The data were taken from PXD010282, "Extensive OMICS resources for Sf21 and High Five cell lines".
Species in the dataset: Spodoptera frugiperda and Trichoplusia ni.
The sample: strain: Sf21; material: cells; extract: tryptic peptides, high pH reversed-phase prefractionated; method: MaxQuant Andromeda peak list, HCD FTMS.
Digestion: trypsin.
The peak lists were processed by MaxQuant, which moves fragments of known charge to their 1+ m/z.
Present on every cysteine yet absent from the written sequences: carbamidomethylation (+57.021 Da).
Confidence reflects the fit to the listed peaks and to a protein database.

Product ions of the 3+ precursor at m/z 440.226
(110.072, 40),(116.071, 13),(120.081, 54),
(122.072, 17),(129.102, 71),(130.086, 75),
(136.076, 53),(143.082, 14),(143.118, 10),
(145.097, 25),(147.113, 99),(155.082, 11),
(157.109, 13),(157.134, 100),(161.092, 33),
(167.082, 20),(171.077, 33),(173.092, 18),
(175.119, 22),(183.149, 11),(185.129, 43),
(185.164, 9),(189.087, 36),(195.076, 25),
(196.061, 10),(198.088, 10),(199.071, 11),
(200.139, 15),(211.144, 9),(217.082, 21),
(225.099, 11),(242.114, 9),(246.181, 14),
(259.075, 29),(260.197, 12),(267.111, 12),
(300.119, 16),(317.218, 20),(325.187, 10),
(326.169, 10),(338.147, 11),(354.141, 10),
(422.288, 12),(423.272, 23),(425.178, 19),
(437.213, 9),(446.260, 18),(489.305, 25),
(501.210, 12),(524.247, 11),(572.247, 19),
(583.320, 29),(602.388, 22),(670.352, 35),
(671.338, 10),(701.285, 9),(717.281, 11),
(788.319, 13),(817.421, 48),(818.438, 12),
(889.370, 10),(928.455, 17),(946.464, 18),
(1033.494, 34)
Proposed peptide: LATSEFSHEAVK - confident
Molecular formula: C58H91N15O20
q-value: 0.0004
Measured neutral mass: 1317.656 Da
Peptide ends: one end was not made by the enzyme
Residues whose order the peaks leave open: L1-A2
Peak identities: 147.113 is y(1), 246.181 is y(2), 317.218 is y(3), 446.260 is y(4), 583.320 is y(5), 670.352 is y(6), 817.421 is y(7), 946.464 is y(8), 1033.494 is y(9), 185.129 is b(2), 437.213 is b(8)++, 129.102 is y(1)-H2O, 130.086 is y(1)-NH3, 928.455 is y(8)-H2O, 157.134 is a(2), 145.097 is internal AT-CO, 155.082 is internal AT-H2O, 161.092 is internal TS-CO, 171.077 is internal TS-H2O, 173.092 is internal AT, 189.087 is internal TS, 199.071 is internal SE-H2O, 217.082 is internal SE, 225.099 is internal SH, 267.111 is internal HE, 338.147 is internal HEA, 354.141 is internal SHE, 425.178 is internal SHEA, 501.210 is internal EFSH, 110.072 is H immonium, 120.081 is F immonium